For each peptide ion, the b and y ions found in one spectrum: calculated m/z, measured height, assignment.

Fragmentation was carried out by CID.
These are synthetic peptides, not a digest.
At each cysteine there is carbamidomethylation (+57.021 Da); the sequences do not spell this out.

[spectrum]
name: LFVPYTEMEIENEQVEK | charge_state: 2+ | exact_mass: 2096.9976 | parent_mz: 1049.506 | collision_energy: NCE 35
360.2282 200 "b_3"
375.2238 200 "y_3"
503.2824 200 "y_4"
632.3250 200 "y_5"
721.3920 200 "b_6"
746.3679 700 "y_6"
850.4345 200 "b_7"
869.8956 10000 "y_14^2+"
875.4105 1200 "y_7"
919.4299 1899 "y_15^2+"
981.4750 300 "b_8"
988.4946 700 "y_8"
1110.5176 400 "b_9"
1117.5371 600 "y_9"
1223.6017 300 "b_10"
1248.5776 700 "y_10"
1352.6443 300 "b_11"
1377.6202 500 "y_11"
1478.6680 500 "y_12"
1595.7297 200 "b_13"
1723.7883 200 "b_14"
1738.7841 1400 "y_14"
1822.8568 200 "b_15"
1951.8994 100 "b_16"

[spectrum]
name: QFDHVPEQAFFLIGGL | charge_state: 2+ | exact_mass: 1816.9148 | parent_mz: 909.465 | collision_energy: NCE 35
359.2289 615 "y_4"
472.3130 769 "y_5"
526.7434 154 "b_9^2+"
528.2201 154 "b_4"
600.2776 1077 "b_10^2+"
619.3813 1230 "y_6"
627.2885 1538 "b_5"
673.8118 3999 "b_11^2+"
714.3877 923 "y_13^2+"
724.3413 461 "b_6"
730.3539 9077 "b_12^2+"
766.4498 2153 "y_7"
771.9012 615 "y_14^2+"
786.8959 10000 "b_13^2+"
815.4066 4922 "b_14^2+"
837.4869 1692 "y_8"
843.9174 9385 "b_15^2+"
845.4354 1077 "y_15^2+"
853.3839 4768 "b_7"
965.5455 769 "y_9"
981.4424 461 "b_8"
1052.4796 923 "b_9"
1191.6409 2000 "y_11"
1199.5480 1538 "b_10"
1346.6165 1384 "b_11"
1427.7682 308 "y_13"
1459.7004 1538 "b_12"
1572.7845 615 "b_13"

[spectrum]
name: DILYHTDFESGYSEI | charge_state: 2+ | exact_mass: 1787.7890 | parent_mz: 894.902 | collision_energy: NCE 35
261.1445 100 "y_2"
342.2024 300 "b_3"
348.1765 1600 "y_3"
511.2399 1200 "y_4"
568.2613 700 "y_5"
611.2748 100 "b_10^2+"
639.7855 300 "b_11^2+"
642.3246 500 "b_5"
655.2933 2900 "y_6"
721.3171 3899 "b_12^2+"
724.3043 300 "y_12^2+"
743.3723 500 "b_6"
764.8332 2300 "b_13^2+"
780.8463 2900 "y_13^2+"
784.3359 2000 "y_7"
829.3545 10000 "b_14^2+"
837.3883 500 "y_14^2+"
858.3992 1801 "b_7"
931.4044 600 "y_8"
1005.4677 2600 "b_8"
1046.4313 200 "y_9"
1134.5103 5601 "b_9"
1147.4790 300 "y_10"
1221.5422 2000 "b_10"
1278.5637 1200 "b_11"
1284.5378 600 "y_11"
1441.6271 5000 "b_12"
1447.6012 400 "y_12"
1528.6591 1500 "b_13"
1560.6853 300 "y_13"
1657.7017 100 "b_14"

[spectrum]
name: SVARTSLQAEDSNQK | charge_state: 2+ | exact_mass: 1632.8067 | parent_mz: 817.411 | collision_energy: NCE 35
258.1448 700 "b_3"
275.1714 200 "y_2"
389.2143 300 "y_3"
414.2459 400 "b_4"
457.7563 200 "b_9^2+"
476.2463 4900 "y_4"
515.2936 400 "b_5"
516.7515 200 "y_9^2+"
522.2776 100 "b_10^2+"
591.2733 1899 "y_5"
602.3256 500 "b_6"
623.3071 100 "b_12^2+"
680.3286 500 "b_13^2+"
688.8419 300 "y_12^2+"
715.4097 2300 "b_7"
720.3159 900 "y_6"
724.3604 900 "y_13^2+"
744.3578 1600 "b_14^2+"
773.8947 600 "y_14^2+"
791.3530 2400 "y_7"
843.4683 4099 "b_8"
914.5054 2800 "b_9"
919.4116 600 "y_8"
1032.4956 500 "y_9"
1043.5480 4399 "b_10"
1119.5277 700 "y_10"
1158.5750 10000 "b_11"
1220.5753 700 "y_11"
1245.6069 1000 "b_12"
1359.6499 2100 "b_13"
1487.7085 1400 "b_14"

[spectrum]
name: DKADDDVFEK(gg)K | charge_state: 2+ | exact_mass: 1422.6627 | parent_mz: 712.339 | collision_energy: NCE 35
244.1292 600 "b_2"
315.1663 900 "b_3"
389.2507 3201 "y_2"
430.1932 1400 "b_4"
440.2322 700 "y_6^2+"
497.7456 200 "y_7^2+"
518.2933 1200 "y_3"
545.2202 2900 "b_5"
555.2591 500 "y_8^2+"
590.7776 300 "y_9^2+"
639.2858 500 "b_10^2+"
654.8251 10000 "y_10^2+"
660.2471 2900 "b_6"
665.3617 3999 "y_4"
759.3156 1200 "b_7"
764.4301 2800 "y_5"
879.4570 4800 "y_6"
906.3840 900 "b_8"
994.4840 2800 "y_7"
1035.4265 2000 "b_9"
1109.5110 3101 "y_8"
1180.5481 4299 "y_9"
1277.5645 1100 "b_10"

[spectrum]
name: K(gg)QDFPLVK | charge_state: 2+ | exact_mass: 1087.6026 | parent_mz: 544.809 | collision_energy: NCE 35
228.6627 300 "y_4^2+"
246.1812 1500 "y_2"
317.1532 100 "b_4^2+"
359.2653 600 "y_3"
359.7103 200 "y_6^2+"
365.6796 600 "b_5^2+"
371.2037 2700 "b_2"
422.2216 400 "b_6^2+"
423.7396 400 "y_7^2+"
456.3181 6499 "y_4"
471.7558 300 "b_7^2+"
486.2307 4500 "b_3"
603.3865 6299 "y_5"
633.2991 3401 "b_4"
718.4134 10000 "y_6"
730.3519 600 "b_5"
843.4359 2800 "b_6"
846.4720 1700 "y_7"
942.5043 6099 "b_7"

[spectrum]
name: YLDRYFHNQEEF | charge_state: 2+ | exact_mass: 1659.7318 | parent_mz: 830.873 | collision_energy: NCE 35
277.1547 100 "b_2"
498.2403 300 "b_7^2+"
548.2827 400 "b_4"
552.2300 300 "y_4"
555.2618 800 "b_8^2+"
619.2911 1300 "b_9^2+"
635.2860 600 "y_9^2+"
666.2729 500 "y_5"
683.8124 3301 "b_10^2+"
692.7994 300 "y_10^2+"
711.3461 600 "b_5"
748.3337 10000 "b_11^2+"
803.3318 1300 "y_6"
858.4145 2400 "b_6"
950.4003 400 "y_7"
995.4734 3601 "b_7"
1109.5164 1300 "b_8"
1113.4636 200 "y_8"
1237.5748 500 "b_9"
1366.6174 100 "b_10"
1384.5917 100 "y_10"

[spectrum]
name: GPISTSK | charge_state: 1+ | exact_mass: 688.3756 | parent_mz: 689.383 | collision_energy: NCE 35
234.1448 1000 "y_2"
268.1656 900 "b_3"
335.1925 3000 "y_3"
355.1976 1400 "b_4"
422.2245 10000 "y_4"
456.2453 1600 "b_5"
535.3086 900 "y_5"
543.2773 1700 "b_6"
632.3614 700 "y_6"